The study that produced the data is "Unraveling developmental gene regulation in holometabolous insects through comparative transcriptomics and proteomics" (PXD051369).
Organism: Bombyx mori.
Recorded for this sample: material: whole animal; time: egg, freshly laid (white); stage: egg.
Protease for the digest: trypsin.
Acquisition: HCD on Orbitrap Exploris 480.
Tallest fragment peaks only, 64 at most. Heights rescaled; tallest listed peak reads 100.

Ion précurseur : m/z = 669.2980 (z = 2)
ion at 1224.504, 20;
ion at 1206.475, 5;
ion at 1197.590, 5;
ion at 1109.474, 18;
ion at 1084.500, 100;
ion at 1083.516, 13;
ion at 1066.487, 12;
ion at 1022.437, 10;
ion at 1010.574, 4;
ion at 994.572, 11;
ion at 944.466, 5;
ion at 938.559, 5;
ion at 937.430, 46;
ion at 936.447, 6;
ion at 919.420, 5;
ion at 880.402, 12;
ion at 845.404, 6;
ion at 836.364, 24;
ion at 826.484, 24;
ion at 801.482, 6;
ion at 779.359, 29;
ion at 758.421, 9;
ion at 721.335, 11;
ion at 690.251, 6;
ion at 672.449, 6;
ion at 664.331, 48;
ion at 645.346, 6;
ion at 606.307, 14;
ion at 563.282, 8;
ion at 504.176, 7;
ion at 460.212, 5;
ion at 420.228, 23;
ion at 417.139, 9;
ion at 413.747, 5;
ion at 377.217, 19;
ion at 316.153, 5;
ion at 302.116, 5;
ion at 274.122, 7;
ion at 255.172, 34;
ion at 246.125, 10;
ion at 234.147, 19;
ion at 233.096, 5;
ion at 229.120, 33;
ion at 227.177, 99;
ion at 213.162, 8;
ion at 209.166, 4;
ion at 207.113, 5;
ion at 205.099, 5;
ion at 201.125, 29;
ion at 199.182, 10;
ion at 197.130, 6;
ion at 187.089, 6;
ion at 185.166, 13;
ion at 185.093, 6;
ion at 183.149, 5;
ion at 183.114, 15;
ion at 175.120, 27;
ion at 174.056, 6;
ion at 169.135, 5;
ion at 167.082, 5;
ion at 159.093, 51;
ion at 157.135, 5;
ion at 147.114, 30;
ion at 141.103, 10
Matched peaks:
m/z 147.114: y1 +K
m/z 234.147: y2 +S
m/z 420.228: y3 +W
m/z 606.307: y4 +W
m/z 721.335: y5 +D
m/z 836.364: y6 +D
m/z 1022.437: y7 +W
m/z 1109.474: y8 +S
m/z 1224.504: y9 +D
m/z 229.120: b2 +ID
m/z 316.153: b3 +S
m/z 201.125: a2
m/z 504.176: internal DSWD
m/z 159.093: immonium W
Best match: IDSWDDWWSK
ID confidence: 0.99
Mods: none; Backbone bonds with an ion: 9 of 9; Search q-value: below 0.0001; Stretches of unproven order: none